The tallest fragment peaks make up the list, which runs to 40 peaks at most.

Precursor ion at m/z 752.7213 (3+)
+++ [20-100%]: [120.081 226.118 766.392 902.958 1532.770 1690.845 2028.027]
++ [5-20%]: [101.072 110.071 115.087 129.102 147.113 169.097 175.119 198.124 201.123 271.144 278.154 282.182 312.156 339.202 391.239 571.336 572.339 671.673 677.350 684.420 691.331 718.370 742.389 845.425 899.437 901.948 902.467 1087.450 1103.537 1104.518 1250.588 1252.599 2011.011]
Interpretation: DLPQISAPAIFGFHANADIMK 99%
PTMs: none; Elemental formula: C103H158N26O29S; Error: +0.5 ppm; Backbone bonds with an ion: 10 of 20; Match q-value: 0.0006; From protein: Dynein axonemal heavy chain 7 (Dhc36C, A0A6H2EJG3); Position in protein: 3686-3706; Taxon: Drosophila melanogaster
What each peak is:
147.113,y1 +K
278.154,y2 +M
391.239,y3 +I
691.331,y6 +NAD
899.437,y8 +HA
1103.537,y10 +GF
1250.588,y11 +F
766.392,y14^2 +PAI
845.425,y16^2 +SA
2028.027,y19 +PQI
129.102,y1-H2O
2011.011,y19-NH3
201.123,a2
282.182,internal-PAI
339.202,internal-LPQ
101.072,imm. Q
110.071,imm. H
120.081,imm. F

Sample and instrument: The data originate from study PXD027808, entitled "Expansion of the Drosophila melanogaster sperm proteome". Source organism: Drosophila melanogaster. Sample conditions: strain: w1118; material: sperm from seminal vesicles; time: 7 days old; medium: cornmeal medium. Digestion enzyme: trypsin. Instrument = Q Exactive.